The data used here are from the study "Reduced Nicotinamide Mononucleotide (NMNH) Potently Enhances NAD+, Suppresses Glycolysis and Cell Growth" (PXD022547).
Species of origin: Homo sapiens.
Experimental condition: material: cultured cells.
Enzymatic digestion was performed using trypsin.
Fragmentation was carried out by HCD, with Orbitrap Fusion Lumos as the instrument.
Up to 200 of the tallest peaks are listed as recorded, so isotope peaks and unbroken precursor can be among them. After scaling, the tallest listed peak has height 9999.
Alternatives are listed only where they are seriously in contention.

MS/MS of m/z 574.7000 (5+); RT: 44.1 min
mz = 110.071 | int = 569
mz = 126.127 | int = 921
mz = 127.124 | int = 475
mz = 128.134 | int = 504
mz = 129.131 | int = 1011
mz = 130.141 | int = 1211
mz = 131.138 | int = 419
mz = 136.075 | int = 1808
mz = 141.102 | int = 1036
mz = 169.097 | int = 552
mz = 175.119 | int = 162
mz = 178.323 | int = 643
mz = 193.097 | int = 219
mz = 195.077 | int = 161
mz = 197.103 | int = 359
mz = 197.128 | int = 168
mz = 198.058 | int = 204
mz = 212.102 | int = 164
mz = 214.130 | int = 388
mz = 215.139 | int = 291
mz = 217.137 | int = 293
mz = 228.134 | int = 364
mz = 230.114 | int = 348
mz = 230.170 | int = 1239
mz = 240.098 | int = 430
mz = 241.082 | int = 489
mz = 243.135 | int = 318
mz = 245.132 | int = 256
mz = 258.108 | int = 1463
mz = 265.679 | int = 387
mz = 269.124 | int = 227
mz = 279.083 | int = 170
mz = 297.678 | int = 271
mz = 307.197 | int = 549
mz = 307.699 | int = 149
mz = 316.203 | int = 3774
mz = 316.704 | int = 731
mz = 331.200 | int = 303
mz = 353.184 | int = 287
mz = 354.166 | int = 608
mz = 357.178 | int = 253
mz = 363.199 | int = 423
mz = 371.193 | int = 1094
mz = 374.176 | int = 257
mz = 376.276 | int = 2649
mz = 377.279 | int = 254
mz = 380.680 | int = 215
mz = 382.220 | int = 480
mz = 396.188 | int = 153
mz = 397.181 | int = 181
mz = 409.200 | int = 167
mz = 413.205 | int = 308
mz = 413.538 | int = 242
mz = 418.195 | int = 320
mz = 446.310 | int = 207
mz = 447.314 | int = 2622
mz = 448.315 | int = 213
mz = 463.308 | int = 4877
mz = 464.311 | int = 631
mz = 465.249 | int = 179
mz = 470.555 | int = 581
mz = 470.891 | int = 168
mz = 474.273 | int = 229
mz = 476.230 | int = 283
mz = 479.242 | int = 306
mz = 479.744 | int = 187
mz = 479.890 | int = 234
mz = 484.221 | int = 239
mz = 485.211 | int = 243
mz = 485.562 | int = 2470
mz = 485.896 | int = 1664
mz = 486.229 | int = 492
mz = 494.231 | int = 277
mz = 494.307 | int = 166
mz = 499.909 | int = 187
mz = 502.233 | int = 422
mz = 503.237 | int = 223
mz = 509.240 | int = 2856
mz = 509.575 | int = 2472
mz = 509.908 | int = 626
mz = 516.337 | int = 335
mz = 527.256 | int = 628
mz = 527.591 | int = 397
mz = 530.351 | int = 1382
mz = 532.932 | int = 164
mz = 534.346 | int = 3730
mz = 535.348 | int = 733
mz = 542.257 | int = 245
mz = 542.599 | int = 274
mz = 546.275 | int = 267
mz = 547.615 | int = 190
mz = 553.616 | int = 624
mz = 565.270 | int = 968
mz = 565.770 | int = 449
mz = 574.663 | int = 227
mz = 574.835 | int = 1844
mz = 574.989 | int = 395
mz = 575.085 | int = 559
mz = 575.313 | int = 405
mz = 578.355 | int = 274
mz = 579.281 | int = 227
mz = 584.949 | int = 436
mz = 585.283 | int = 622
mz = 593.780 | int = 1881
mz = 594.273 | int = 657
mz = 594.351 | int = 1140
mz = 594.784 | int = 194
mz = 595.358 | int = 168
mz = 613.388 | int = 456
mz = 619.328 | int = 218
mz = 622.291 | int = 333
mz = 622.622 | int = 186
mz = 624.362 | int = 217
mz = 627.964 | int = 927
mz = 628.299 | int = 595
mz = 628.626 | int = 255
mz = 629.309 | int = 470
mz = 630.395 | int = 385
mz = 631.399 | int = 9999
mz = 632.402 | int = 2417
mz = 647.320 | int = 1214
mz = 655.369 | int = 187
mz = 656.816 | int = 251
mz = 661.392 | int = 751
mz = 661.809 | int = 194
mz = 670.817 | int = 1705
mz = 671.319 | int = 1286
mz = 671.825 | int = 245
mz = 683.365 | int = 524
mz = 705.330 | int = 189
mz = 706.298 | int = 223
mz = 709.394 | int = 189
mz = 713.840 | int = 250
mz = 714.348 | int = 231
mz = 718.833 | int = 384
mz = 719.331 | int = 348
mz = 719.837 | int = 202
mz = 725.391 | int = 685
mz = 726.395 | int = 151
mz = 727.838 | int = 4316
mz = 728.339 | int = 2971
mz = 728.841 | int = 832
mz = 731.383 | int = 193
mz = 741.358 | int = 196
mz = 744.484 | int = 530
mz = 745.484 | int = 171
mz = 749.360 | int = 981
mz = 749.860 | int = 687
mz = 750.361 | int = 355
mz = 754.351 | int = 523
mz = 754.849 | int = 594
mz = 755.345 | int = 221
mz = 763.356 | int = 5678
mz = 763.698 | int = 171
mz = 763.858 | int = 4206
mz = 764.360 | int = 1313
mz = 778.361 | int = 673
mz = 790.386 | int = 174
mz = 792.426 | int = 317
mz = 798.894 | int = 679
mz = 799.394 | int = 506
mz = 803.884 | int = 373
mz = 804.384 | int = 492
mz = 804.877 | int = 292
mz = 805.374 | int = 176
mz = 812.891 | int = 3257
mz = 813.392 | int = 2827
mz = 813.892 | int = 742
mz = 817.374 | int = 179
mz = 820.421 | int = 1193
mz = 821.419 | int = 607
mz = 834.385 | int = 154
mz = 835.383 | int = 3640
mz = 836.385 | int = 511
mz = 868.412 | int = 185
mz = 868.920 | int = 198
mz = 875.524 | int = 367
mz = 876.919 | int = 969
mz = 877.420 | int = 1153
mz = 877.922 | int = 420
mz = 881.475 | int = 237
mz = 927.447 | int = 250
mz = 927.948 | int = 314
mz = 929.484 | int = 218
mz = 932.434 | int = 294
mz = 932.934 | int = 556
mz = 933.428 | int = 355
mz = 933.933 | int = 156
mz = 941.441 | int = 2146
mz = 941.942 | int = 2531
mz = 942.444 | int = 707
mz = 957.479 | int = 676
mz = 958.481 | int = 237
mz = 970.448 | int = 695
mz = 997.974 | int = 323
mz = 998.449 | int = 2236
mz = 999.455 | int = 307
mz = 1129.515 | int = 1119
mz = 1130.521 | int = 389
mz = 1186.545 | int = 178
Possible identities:
1. GRPAPGFHHGDGPGNAVQEIMIPASK[+229.1629], confident
Chemical formula: C123[13C]4H198N37[15N]O36S; Monoisotopic mass: 2868.4656 Da; Protein: Far upstream element-binding protein 1 (FUBP1, Q96AE4); Order not fixed by the main ion series: G1-R2, P3-A4, P5-F7, G10-D11, P13-G14
Fragment ions:
* 110.071 = imm. H
* 126.127 = reporter
* 127.124 = reporter
* 128.134 = reporter
* 129.131 = reporter
* 130.141 = reporter
* 131.138 = reporter
* 141.102 = internal-PA-CO
* 169.097 = internal-PA
* 197.103 = b2-NH3
* 212.102 = internal-GPG
* 214.130 = b2
* 215.139 = internal-EI-CO
* 217.137 = internal-IM-CO
* 228.134 = internal-VQ
* 230.114 = internal-QE-CO
* 230.170 = intact tag
* 240.098 = internal-QE-H2O
* 243.135 = internal-EI
* 245.132 = internal-IM
* 258.108 = internal-QE
* 269.124 = internal-PGN
* 307.197 = y4-H2O^2
* 307.699 = y4-H2O^2 13C
* 316.203 = y4^2
* 316.704 = y4^2 13C
* 353.184 = internal-QEI-H2O
* 357.178 = internal-VQE
* 371.193 = internal-QEI
* 374.176 = internal-EIM
* 376.276 = y1
* 377.279 = y1 13C
* 382.220 = b4
* 396.188 = b12^3
* 463.308 = y2
* 464.311 = y2 13C
* 479.242 = b9^2
* 479.744 = b9^2 13C
* 485.562 = b15^3
* 485.896 = b15^3 13C
* 486.229 = b15^3 13C2
* 502.233 = internal-QEIM
* 503.237 = internal-QEIM 13C
* 509.240 = b16^3
* 509.575 = b16^3 13C
* 509.908 = b16^3 13C2
* 516.337 = y3-H2O
* 534.346 = y3
* 535.348 = y3 13C
* 542.257 = b17^3
* 565.270 = b11^2
* 565.770 = b11^2 13C
* 584.949 = b18^3
* 585.283 = b18^3 13C
* 593.780 = b12^2
* 613.388 = y4-H2O
* 627.964 = b19^3
* 628.299 = b19^3 13C
* 631.399 = y4
* 632.402 = y4 13C
* 655.369 = a7
* 661.809 = b14-H2O^2
* 670.817 = b14^2
* 671.319 = b14^2 13C
* 671.825 = b14^2 13C2
* 683.365 = b7
* 718.833 = b15-H2O^2
* 719.331 = b15-H2O^2 13C
* 719.837 = b15-H2O^2 13C2
* 727.838 = b15^2
* 728.339 = b15^2 13C
* 728.841 = b15^2 13C2
* 744.484 = y5
* 745.484 = y5 13C
* 754.351 = b16-H2O^2
* 754.849 = b16-NH3^2
* 755.345 = b16-NH3^2 13C
* 763.356 = b16^2
* 763.858 = b16^2 13C
* 764.360 = b16^2 13C2
* 792.426 = a8
* 803.884 = b17-H2O^2
* 804.384 = b17-NH3^2
* 812.891 = b17^2
* 813.392 = b17^2 13C
* 813.892 = b17^2 13C2
* 820.421 = b8
* 821.419 = b8 13C
* 868.412 = b18-NH3^2
* 868.920 = b18-NH3^2 13C
* 875.524 = y6
* 876.919 = b18^2
* 877.420 = b18^2 13C
* 877.922 = b18^2 13C2
* 929.484 = a9
* 932.434 = b19-H2O^2
* 932.934 = b19-NH3^2
* 933.428 = b19-NH3^2 13C
* 933.933 = b19-NH3^2 13C2
* 941.441 = b19^2
* 941.942 = b19^2 13C
* 942.444 = b19^2 13C2
* 957.479 = b9
* 958.481 = b9 13C
* 1186.545 = b12